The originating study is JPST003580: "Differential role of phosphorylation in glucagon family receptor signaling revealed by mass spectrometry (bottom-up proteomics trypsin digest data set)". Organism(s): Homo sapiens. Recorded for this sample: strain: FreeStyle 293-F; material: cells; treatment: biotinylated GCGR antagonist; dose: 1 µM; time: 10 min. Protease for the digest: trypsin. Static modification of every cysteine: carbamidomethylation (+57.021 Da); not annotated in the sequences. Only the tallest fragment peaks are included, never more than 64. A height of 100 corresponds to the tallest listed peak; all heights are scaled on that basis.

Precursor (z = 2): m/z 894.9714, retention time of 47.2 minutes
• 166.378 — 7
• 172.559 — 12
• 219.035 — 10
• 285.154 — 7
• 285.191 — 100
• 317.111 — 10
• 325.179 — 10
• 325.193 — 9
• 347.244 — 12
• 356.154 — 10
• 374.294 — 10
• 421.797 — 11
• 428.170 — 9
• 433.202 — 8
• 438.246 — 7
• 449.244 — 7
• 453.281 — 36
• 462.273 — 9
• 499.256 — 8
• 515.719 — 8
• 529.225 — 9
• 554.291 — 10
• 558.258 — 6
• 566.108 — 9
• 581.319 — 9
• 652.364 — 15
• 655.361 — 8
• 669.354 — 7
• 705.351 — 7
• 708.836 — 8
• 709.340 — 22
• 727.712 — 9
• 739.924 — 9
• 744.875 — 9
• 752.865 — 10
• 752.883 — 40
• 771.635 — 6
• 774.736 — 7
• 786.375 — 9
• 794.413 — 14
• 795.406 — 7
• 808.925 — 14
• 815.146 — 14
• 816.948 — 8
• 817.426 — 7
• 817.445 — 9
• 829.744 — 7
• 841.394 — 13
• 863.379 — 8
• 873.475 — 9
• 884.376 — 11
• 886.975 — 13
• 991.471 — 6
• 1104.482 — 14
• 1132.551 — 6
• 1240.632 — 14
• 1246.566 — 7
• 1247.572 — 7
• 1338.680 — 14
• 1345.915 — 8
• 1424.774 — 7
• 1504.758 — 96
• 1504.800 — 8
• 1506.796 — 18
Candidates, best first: no confident match
Observed mass: 1787.928 Da